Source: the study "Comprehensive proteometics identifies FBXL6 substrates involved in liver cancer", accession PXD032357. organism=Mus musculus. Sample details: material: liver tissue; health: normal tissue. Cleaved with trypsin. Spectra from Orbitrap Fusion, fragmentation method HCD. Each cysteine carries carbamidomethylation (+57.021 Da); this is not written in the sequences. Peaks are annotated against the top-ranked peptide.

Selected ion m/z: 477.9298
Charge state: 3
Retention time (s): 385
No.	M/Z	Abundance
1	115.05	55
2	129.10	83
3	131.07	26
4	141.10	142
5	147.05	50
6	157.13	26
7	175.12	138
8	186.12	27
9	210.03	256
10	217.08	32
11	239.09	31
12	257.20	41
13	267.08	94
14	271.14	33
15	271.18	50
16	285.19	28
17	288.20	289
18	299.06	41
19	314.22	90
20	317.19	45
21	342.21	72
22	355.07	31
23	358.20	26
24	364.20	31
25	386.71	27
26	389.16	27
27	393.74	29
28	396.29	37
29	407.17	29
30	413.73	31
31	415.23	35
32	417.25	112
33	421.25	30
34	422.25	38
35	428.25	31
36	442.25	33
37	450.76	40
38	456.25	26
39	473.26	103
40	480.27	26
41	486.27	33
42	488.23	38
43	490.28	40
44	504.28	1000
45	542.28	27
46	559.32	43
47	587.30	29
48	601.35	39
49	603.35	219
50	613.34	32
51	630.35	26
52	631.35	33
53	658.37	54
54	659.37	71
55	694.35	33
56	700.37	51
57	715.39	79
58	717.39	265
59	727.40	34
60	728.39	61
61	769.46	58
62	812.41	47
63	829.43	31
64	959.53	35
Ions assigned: 175.12 is y1, 217.08 is internal SE, 271.18 is y2-NH3, 288.20 is y2, 314.22 is a2, 342.21 is b2, 358.20 is b4²⁺, 417.25 is y3, 456.25 is internal K[+114.0429]NV, 473.26 is b3, 480.27 is y7²⁺, 488.23 is internal MK[+114.0429]N, 504.28 is y4, 587.30 is internal VMK[+114.0429]N, 603.35 is y5, 700.37 is y6-NH3, 715.39 is b4, 717.39 is y6, 812.41 is b5-NH3, 829.43 is b5, 959.53 is y7
Putative peptide: K[+114.0429]VMK[+114.0429]NVSEIR (confidence 70%)